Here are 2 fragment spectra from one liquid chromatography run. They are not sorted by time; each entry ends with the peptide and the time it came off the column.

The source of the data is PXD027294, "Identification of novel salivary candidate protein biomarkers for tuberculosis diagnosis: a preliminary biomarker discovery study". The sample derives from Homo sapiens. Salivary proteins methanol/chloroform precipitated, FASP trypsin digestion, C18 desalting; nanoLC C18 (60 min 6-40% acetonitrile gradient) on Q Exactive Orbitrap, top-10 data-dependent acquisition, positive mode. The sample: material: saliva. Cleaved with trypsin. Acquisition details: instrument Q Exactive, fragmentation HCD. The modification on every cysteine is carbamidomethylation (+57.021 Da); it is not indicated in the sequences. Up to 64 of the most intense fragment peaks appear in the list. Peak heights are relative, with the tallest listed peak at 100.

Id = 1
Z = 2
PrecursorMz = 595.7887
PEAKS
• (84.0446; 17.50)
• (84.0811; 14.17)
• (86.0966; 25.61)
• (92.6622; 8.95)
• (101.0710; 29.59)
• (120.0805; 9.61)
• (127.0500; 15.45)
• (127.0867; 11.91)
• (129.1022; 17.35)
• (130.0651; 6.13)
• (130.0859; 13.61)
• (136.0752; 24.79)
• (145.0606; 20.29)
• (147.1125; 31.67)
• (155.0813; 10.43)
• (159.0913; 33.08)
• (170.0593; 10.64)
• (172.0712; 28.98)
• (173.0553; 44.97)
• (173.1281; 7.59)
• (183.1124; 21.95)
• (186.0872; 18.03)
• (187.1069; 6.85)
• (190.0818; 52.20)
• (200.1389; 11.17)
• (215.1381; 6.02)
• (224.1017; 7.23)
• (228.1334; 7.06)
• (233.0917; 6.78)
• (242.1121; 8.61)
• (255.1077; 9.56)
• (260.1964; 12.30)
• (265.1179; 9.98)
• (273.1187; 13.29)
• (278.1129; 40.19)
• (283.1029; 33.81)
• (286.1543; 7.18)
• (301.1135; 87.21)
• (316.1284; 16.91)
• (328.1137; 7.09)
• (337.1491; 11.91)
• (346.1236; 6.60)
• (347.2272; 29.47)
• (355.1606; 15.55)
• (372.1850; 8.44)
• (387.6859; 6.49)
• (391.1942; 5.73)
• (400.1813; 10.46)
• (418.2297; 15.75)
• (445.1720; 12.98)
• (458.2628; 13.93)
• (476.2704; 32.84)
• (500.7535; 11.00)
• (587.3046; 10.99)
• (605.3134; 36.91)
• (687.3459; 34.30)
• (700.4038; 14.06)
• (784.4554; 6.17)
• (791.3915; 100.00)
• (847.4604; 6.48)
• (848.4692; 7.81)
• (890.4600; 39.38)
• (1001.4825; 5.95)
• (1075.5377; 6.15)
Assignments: y6 (791.3915) | b3 (301.1135) | b2 (173.0553) | y7 (890.4600) | y5 (605.3134) | b3-18 (283.1029) | imm W (159.0913) | y4 (476.2704) | y1 (147.1125) | imm Q (101.0710) | y3 (347.2272) | imm L/I (86.0966) | a2 (145.0606) | internal GQ (186.0872) | imm E-18 (84.0446) | y1-18 (129.1022) | internal WE (316.1284) | imm K-17 (84.0811) | y4-18 (458.2628) | y1-17 (130.0859) | a3 (273.1187) | internal WEE (445.1720) | y2 (260.1964) | internal QV-28 (200.1389) | y8-18^2+ (500.7535) | y5-18 (587.3046) | b4 (400.1813) | a4 (372.1850) | internal VW (286.1543) | internal EES-18 (328.1137) | internal QV (228.1334) | internal EES (346.1236) | y6-17^2+ (387.6859) | y9 (1075.5377) | y8-17 (1001.4825)
Best candidate: N(deam)GQVWEESLK, 99%
Eluted at 48.7 min

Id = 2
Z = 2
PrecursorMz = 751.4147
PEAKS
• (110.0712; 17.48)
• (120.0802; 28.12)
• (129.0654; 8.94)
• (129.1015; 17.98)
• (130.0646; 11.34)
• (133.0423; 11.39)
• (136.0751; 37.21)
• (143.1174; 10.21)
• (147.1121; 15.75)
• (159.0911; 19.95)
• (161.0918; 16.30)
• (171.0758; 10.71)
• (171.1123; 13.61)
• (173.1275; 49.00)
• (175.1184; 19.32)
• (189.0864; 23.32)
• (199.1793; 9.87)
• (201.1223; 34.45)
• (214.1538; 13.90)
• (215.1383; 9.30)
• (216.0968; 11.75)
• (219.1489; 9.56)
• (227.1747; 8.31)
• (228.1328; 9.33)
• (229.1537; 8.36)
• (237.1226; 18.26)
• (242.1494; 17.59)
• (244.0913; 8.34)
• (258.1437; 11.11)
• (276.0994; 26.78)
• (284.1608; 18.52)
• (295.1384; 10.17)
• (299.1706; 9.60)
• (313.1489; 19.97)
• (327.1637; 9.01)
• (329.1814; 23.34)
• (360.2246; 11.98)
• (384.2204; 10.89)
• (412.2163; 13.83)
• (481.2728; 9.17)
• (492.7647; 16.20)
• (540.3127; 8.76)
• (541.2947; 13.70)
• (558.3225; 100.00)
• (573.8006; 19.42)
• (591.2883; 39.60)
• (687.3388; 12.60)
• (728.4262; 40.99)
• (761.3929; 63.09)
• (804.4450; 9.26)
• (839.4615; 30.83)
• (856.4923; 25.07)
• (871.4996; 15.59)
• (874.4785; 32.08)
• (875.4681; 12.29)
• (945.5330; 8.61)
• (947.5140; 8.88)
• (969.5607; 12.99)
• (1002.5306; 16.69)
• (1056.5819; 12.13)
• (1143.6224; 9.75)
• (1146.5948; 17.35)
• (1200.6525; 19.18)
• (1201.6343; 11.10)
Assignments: y5 (558.3225) | y7 (728.4262) | y8-17 (839.4615) | y8 (856.4923) | internal SIQ (329.1814) | b2 (189.0864) | internal PTN (313.1489) | y12 (1200.6525) | b3-18 (284.1608) | y1-18 (129.1015) | a2 (161.0918) | y1 (147.1121) | internal PTNV (412.2163) | y5-17 (541.2947) | y9 (969.5607) | y3 (360.2246) | internal SLG (258.1437) | b2-18 (171.0758) | internal PTN-18 (295.1384) | y11 (1143.6224) | internal IQG (299.1706) | y5-18 (540.3127) | y2-17 (229.1537)
Best candidate: TSLGSSIQGLPTNVK, 99%
Eluted at 50.7 min